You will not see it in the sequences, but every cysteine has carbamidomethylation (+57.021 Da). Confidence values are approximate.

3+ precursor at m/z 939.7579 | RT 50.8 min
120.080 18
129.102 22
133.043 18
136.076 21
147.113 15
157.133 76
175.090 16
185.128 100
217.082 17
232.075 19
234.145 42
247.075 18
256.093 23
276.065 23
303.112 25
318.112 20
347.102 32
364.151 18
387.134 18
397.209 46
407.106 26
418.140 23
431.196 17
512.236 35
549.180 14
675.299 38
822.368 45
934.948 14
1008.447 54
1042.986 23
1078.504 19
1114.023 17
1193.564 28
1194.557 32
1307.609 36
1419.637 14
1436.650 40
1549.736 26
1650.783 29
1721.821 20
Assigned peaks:
185.13	b2
157.13	a2
1008.45	y7
397.21	y3
822.37	y6
234.15	y2
1436.65	y11
675.30	y5
1307.61	y10
512.24	y4
347.10	int DCA
1194.56	y9 isotope
1650.78	y13
1193.56	y9
407.11	int MDC
1549.74	y12
303.11	int CAA
1042.99	y17^2+
418.14	int DCAA
276.07	int DC
129.10	y1-H2O
136.08	Y immonium
1721.82	y14
318.11	int AMD
1078.50	y18^2+
232.08	int CA
364.15	int SEF
247.08	int MD
120.08	F immonium
133.04	C(cam) immonium
217.08	int SE
1114.02	y19^2+
431.20	b4
147.11	y1
934.95	y15^2+
Rank 1: IAMDCAASEFATLENGKWFYDYSK (very high, 99%)
Chemical formula: C127H181N29O40S2; Precursor error: +2.0 ppm; Intensity explained: 93%; Bond coverage: 19 of 23; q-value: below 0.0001

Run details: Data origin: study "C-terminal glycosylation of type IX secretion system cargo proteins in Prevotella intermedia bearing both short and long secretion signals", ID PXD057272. This sample is of Prevotella intermedia ATCC 25611 = DSM 20706 origin. Sample conditions: strain: ATCC 25611; medium: brain-heart infusion and tryptic soy broth with hemin, vitamin K and cysteine; time: 24 h growth. Peptides were produced with trypsin as the protease. Mass spectrometer used: Orbitrap Fusion Lumos.